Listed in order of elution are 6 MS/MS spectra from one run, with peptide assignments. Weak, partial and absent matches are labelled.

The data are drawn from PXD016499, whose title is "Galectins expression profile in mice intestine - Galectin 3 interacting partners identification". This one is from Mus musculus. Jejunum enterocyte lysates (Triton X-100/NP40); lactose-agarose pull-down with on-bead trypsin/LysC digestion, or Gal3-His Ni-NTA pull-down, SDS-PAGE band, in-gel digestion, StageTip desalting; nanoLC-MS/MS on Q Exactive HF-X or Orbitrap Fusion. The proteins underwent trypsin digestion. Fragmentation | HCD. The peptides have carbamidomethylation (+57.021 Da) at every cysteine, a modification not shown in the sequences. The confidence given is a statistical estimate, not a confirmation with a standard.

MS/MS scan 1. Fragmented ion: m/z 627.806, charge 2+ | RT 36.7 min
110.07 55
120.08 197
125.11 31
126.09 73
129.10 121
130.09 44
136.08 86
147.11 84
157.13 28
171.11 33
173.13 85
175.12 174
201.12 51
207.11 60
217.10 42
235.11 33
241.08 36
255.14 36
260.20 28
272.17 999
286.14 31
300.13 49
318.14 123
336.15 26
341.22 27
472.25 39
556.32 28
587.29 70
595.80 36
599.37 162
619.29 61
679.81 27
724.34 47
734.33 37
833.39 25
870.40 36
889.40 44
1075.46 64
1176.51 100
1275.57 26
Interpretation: [Acetyl]-KDVDNAYM[Oxidation]IK
Conf.: 35%
Other contenders: none
Assignments: 129.10 is y(1)-H2O | 130.09 is y(1)-NH3 | 136.08 is imm. Y | 147.11 is y(1) | 171.11 is b(1) | 260.20 is y(2) | 286.14 is b(2) | 595.80 is precursor-CH4SO++ | 619.29 is precursor-NH3++ | 870.40 is y(7)

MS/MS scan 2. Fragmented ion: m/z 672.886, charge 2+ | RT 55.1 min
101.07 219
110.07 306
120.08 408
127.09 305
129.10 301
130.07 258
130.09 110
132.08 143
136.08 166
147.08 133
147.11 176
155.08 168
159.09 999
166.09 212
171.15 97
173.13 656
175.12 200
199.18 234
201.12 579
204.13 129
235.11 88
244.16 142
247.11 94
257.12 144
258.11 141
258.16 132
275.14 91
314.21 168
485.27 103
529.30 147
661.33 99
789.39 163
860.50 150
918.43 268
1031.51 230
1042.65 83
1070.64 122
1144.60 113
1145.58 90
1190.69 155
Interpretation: GPPLERPLPIQQ
Conf.: 80%
Other contenders: none
Assignments: 101.07 is imm. Q | 127.09 is a(2) | 147.08 is y(1) | 155.08 is b(2) | 257.12 is y(2)-H2O | 258.11 is y(2)-NH3 | 275.14 is y(2) | 485.27 is y(4) | 860.50 is b(8) | 1070.64 is b(10) | 1190.69 is y(10)

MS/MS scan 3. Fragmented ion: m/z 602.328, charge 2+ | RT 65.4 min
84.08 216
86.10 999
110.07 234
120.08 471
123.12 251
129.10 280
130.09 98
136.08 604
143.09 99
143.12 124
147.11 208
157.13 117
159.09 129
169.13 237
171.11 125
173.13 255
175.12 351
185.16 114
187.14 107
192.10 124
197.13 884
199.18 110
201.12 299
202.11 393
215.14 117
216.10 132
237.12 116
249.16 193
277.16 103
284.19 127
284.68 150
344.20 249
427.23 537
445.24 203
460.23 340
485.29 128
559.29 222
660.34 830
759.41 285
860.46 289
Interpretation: [Delta:H(2)C(2)]-LGFTVTVGNNR
Conf.: 90%
Other contenders: none
Assignments: 86.10 is imm. L/I | 120.08 is imm. F | 169.13 is a(2) | 173.13 is TV-CO internal | 175.12 is y(1) | 197.13 is b(2) | 201.12 is TV internal | 344.20 is b(3) | 427.23 is b(4)-H2O | 445.24 is b(4) | 460.23 is y(4) | 559.29 is y(5) | 660.34 is y(6) | 759.41 is y(7) | 860.46 is y(8)

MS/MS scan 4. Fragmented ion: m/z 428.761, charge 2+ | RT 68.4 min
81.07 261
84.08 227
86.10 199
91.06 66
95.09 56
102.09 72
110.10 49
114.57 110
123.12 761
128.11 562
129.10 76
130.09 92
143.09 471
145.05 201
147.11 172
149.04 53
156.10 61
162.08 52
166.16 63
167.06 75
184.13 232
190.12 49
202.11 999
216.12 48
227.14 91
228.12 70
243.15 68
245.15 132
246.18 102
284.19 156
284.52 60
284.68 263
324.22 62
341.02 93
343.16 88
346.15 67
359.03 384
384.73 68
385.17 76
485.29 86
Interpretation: [Acetyl]-LNDLLVK
Conf.: 35%
Other contenders: none
Assignments: 84.08 is imm. K-NH3 | 86.10 is imm. L/I | 128.11 is a(1) | 129.10 is y(1)-H2O | 130.09 is y(1)-NH3 | 147.11 is y(1) | 156.10 is b(1) | 246.18 is y(2) | 385.17 is b(3)

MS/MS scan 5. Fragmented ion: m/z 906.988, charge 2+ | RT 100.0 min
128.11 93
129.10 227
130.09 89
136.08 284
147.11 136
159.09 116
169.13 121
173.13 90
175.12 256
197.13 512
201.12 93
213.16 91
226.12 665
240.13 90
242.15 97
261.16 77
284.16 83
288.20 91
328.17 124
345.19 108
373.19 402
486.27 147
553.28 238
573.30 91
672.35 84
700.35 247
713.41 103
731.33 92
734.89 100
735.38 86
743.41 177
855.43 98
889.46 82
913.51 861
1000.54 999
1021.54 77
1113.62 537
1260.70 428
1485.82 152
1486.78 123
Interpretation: [Delta:H(2)C(2)]-LGMPQFLSPEAQSLLR
Conf.: 85%
Other contenders: none
Assignments: 169.13 is a(2) | 173.13 is LS-CO internal | 175.12 is y(1) | 197.13 is b(2) | 201.12 is LS internal | 226.12 is PQ internal | 261.16 is FL internal | 288.20 is y(2) | 328.17 is b(3) | 373.19 is PQF internal | 553.28 is b(5) | 573.30 is PQFLS internal | 700.35 is b(6) | 734.89 is y(13)-NH3++ | 743.41 is y(13)++ | 913.51 is y(8) | 1000.54 is y(9) | 1113.62 is y(10) | 1260.70 is y(11) | 1485.82 is y(13)

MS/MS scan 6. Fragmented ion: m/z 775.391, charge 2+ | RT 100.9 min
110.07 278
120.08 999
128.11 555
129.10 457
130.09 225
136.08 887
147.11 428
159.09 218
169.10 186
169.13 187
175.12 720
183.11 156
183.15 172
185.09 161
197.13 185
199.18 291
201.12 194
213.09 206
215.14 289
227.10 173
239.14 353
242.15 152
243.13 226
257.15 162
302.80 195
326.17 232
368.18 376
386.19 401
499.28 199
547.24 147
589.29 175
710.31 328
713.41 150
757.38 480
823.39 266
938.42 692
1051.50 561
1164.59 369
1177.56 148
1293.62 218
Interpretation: [Acetyl]-LTELLDLYQEDR
Conf.: 85%
Other contenders: none
Assignments: 128.11 is a(1) | 136.08 is imm. Y | 175.12 is y(1) | 215.14 is EL-CO internal | 239.14 is b(2)-H2O | 243.13 is EL internal | 257.15 is b(2) | 368.18 is b(3)-H2O | 386.19 is b(3) | 499.28 is b(4) | 547.24 is y(4) | 710.31 is y(5) | 823.39 is y(6) | 938.42 is y(7) | 1051.50 is y(8) | 1164.59 is y(9) | 1293.62 is y(10)